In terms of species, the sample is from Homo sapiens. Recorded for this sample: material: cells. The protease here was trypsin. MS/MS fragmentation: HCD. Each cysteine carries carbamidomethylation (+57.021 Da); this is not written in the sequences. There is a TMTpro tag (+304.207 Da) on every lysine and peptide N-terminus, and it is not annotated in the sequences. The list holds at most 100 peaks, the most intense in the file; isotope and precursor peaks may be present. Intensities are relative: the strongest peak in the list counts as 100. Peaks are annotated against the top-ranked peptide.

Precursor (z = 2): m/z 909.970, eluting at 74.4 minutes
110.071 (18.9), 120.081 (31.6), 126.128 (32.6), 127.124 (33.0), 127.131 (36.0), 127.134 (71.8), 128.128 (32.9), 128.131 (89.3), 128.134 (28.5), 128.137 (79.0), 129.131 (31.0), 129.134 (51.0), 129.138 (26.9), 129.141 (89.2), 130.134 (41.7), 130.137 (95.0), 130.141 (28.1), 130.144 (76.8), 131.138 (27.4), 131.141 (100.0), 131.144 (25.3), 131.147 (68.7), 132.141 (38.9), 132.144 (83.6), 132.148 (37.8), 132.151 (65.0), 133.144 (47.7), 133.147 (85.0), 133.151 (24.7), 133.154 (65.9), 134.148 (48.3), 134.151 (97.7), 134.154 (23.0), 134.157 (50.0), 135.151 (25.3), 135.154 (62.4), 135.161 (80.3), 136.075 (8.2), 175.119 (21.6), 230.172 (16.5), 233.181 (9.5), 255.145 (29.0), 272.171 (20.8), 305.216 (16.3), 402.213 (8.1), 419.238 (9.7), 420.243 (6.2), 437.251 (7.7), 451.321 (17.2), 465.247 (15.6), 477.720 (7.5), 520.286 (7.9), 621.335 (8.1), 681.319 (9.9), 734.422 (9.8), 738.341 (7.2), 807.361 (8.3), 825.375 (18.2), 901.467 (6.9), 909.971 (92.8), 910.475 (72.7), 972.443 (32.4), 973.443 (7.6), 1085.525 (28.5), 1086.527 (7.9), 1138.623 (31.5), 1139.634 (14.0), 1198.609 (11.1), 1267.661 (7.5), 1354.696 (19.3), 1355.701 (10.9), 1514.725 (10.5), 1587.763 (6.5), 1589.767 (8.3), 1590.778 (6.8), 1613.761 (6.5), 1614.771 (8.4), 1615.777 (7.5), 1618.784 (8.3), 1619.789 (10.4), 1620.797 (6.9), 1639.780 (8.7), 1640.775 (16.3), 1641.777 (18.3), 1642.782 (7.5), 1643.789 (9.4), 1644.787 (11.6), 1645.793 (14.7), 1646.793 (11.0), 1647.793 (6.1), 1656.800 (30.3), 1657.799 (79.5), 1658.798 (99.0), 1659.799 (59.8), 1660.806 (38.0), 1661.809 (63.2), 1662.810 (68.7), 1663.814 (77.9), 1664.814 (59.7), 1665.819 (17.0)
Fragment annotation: y1+ 175.12 | y2+ 272.17 | y3+ 419.24 | y4+ 520.29 | y5+ 621.34 | y6+ 734.42 | y10+ 1138.62 | y11+ 1267.66 | y12+ 1354.70 | b1+ 465.25 | b3+ 681.32 | b4+ 738.34 | b5+ 825.38 | b6+ 972.44 | b7+ 1085.53 | b8+ 1198.61 | y2-NH3+ 255.15 | y3-NH3+ 402.21 | b5-H2O+ 807.36 | a1+ 437.25 | p-NH3++ 901.47 | p++ 909.97 | immonium F 120.08 | tag ion 305.22 | reporter 126.13 | reporter 127.12 | reporter 127.13 | reporter 127.13 | reporter 128.13 | reporter 128.13 | reporter 128.13 | reporter 128.14 | reporter 129.13 | reporter 129.13 | reporter 129.14 | reporter 129.14 | reporter 130.13 | reporter 130.14 | reporter 130.14 | reporter 130.14 | reporter 131.14 | reporter 131.14 | reporter 131.14 | reporter 131.15 | reporter 132.14 | reporter 132.14 | reporter 132.15 | reporter 132.15 | reporter 133.14 | reporter 133.15 | reporter 133.15 | reporter 133.15 | reporter 134.15 | reporter 134.15 | reporter 134.15 | reporter 134.16 | reporter 135.15 | reporter 135.15 | reporter 135.16 | p++ 13C 910.48 | b6+ 13C 973.44 | b7+ 13C 1086.53 | y10+ 13C 1139.63 | y12+ 13C 1355.70
Leading candidate: CSEGSFLLTTFPR (99%)
Theoretical neutral mass: 1817.9307 Da | Bonds covered: 12 of 12 | Source protein: Non-POU domain-containing octamer-binding protein (NONO, Q15233) | Residues: 208-220 | Residues the ladder does not order: none